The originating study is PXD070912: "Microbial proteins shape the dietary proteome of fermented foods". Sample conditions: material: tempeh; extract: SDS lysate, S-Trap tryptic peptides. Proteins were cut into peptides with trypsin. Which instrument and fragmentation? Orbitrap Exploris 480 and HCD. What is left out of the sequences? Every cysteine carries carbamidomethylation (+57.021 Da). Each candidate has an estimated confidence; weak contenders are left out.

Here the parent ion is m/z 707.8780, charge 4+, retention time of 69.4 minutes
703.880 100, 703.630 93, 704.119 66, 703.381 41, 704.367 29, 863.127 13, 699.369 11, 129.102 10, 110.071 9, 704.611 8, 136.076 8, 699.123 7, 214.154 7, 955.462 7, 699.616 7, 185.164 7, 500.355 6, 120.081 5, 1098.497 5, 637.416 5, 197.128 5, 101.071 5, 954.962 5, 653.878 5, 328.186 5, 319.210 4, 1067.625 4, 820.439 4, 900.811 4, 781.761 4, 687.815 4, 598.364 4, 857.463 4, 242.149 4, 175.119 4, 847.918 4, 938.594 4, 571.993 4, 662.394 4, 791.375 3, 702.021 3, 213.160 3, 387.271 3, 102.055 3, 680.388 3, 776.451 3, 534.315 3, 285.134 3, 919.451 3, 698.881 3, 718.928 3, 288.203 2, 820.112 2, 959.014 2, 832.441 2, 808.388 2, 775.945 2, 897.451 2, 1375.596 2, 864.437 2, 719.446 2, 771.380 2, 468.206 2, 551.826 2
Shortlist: unassigned
Measured neutral mass: 2827.483 Da